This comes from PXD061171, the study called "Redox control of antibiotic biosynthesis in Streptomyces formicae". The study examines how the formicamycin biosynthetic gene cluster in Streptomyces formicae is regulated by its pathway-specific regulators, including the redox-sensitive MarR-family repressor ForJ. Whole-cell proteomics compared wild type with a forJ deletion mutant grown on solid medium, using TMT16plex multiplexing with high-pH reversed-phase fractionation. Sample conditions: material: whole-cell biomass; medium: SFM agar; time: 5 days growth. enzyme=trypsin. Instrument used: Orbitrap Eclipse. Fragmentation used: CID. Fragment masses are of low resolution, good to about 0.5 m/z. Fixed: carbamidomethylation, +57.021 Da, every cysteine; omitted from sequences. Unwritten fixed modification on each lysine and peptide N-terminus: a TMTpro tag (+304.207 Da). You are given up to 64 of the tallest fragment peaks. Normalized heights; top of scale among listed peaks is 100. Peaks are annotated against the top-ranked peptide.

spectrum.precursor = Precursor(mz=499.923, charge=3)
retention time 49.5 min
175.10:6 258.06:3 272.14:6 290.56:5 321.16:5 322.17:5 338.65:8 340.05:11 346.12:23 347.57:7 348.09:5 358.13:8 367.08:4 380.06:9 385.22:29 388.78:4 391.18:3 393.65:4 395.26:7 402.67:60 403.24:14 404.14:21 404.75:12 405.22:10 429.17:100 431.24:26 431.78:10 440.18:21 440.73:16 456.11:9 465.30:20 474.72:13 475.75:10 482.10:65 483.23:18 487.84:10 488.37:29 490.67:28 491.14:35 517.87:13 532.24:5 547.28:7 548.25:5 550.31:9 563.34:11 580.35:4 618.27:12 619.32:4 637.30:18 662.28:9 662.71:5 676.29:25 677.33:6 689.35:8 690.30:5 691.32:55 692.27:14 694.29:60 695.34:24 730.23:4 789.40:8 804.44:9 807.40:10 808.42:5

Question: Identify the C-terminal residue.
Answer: That is arginine (R).

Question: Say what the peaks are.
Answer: 175.10 -> y1, 322.17 -> y2, 347.57 -> y6(2+), 402.67 -> b4(2+), 404.14 -> y7(2+), 431.24 -> b5(2+), 474.72 -> b6(2+), 550.31 -> y4, 563.34 -> b2, 637.30 -> y5, 662.28 -> b9(2+), 691.32 -> b3, 692.27 -> b3+i, 694.29 -> y6, 695.34 -> y6+i, 804.44 -> b4, 807.40 -> y7, 808.42 -> y7+i

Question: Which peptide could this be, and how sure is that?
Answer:
1. EEQLGSDIM[Oxidation]R, 99%

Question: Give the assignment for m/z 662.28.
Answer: Ion: b9(2+). m/z: 662.28. Corresponds to the first 9 residues (EEQLGSDIM), charge 2+.

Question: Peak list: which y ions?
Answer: y1, y2, y4, y5, y6 and y7.